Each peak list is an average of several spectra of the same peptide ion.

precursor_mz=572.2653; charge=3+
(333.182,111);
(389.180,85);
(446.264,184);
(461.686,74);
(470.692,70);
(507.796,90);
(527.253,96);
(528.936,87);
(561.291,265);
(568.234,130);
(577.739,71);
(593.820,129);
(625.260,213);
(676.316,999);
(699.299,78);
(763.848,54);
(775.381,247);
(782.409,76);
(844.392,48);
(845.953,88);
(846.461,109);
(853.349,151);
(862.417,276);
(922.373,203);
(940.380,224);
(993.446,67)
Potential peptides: {"STNHQGPMSVDDIASR": "99%"}
PTMs: none | Elemental formula: C68H111N23O27S | Share of listed intensity explained: 79%
Fragment ions: 676.32 -> y6 | 862.42 -> y8 | 561.29 -> y5 | 775.38 -> y7 | 940.38 -> b9 | 625.26 -> b6 | 922.37 -> b9-H2O | 446.26 -> y4 | 853.35 -> b8 | 568.23 -> b5 | 333.18 -> y3 | 461.69 -> b9-H2O^2 | 577.74 -> b11^2 | 470.69 -> b9^2 | 993.45 -> y9 | 763.85 -> y14^2

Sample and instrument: Derived from Zea mays. Dissociation method: CID.